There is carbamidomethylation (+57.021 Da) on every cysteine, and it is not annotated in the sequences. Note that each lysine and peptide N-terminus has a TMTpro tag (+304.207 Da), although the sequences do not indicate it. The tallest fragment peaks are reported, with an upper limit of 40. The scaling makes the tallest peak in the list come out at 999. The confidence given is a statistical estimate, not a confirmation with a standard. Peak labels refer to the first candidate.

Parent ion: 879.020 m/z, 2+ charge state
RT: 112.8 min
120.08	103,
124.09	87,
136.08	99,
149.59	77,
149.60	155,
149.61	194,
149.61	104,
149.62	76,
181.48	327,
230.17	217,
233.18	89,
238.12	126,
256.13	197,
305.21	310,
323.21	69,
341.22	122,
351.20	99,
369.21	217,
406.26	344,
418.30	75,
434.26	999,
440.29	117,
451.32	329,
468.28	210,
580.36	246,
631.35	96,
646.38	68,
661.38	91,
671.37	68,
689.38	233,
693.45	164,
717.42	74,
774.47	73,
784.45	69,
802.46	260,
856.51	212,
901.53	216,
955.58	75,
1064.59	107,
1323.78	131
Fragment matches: 451.32 [y1] | 580.36 [y2] | 693.45 [y3] | 856.51 [y4] | 955.58 [y5] | 1323.78 [y9] | 434.26 [b1] | 689.38 [b4] | 802.46 [b5] | 901.53 [b6] | 1064.59 [b7] | 671.37 [b4-18] | 784.45 [b5-18] | 406.26 [a1] | 661.38 [a4] | 774.47 [a5] | 238.12 [PGT-18 internal] | 256.13 [PGT internal] | 369.21 [PGTL internal] | 468.28 [PGTLV internal] | 631.35 [PGTLVY internal] | 136.08 [Imm-Y] | 305.21 [cleaved tag]
Candidate: EPGTLVYIEK
Assignment confidence: high
Close rivals: none found
Mods: only the fixed ones
Chemical formula: C69[13C]14H135N13[15N]4O23
Calculated mass: 1756.0268 Da
Neutral mass: 1756.025 Da

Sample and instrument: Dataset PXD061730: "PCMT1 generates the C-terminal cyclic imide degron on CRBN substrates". Species in the dataset: Homo sapiens and Mus musculus. Sample conditions: run type: fraction series; material: hippocampus; tmt channels: wild type and Crbn knockout mice (4 each); fraction: 7. Protease: trypsin. Data were collected with HCD fragmentation on Orbitrap Eclipse.